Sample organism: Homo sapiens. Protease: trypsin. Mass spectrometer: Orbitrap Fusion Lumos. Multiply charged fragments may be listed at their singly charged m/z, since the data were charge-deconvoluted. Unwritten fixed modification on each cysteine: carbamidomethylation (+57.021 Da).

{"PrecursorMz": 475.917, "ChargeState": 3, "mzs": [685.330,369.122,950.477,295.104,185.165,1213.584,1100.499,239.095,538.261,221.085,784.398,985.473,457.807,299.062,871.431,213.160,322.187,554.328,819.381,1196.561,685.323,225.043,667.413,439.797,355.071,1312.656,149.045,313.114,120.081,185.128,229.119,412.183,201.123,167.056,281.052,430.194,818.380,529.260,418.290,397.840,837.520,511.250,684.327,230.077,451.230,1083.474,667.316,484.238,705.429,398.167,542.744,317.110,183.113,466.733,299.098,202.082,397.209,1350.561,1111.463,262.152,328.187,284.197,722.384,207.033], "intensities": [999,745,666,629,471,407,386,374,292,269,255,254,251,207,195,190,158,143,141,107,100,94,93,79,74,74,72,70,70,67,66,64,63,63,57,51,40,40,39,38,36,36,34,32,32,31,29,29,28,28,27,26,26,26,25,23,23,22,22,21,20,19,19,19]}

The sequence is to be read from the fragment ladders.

Charge 3+ and m/z 475.917 put the neutral mass of the precursor at 1424.729 Da.

y ions, from the C-terminus, starting at water plus a proton (19.018):
y1 185.128: +166.110 = R(+10.01)
y2 322.187: +137.059 = H
y3 451.230: +129.043 = E
y4 538.261: +87.031 = S
y5 685.330: +147.069 = F
y6 784.398: +99.068 = V
y7 871.431: +87.033 = S
y8 985.473: +114.042 = N
y9 1100.499: +115.026 = D
y10 1213.584: +113.085 = L/I
y11 1312.656: +99.072 = V
Beyond the last y ion, up to the whole peptide (MH+): 113.08 = L/I

It matches IVLDNSVFSEHR[+10.0083], which is 1424.729 Da by calculation. The ladders do not distinguish L from I.

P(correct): 99%
Fragment ions: y1 = 185.128 | y2 = 322.187 | y3 = 451.230 | y4 = 538.261 | y5 = 685.330 | y6 = 784.398 | y7 = 871.431 | y8 = 985.473 | y9 = 1100.499 | y10 = 1213.584 | y11 = 1312.656 | b2 = 213.160 | y5-H2O = 667.316 | y8-H2O 2+ = 484.238 | y9-NH3 = 1083.474 | y10-NH3 = 1196.561 | a2 = 185.165 | int. LD-CO = 201.123 | int. NS = 202.082 | int. LD = 229.119 | int. DN = 230.077 | int. DNS-H2O = 299.098 | int. DNS = 317.110 | int. VLD = 328.187 | int. LDNS = 430.194 | imm. F = 120.081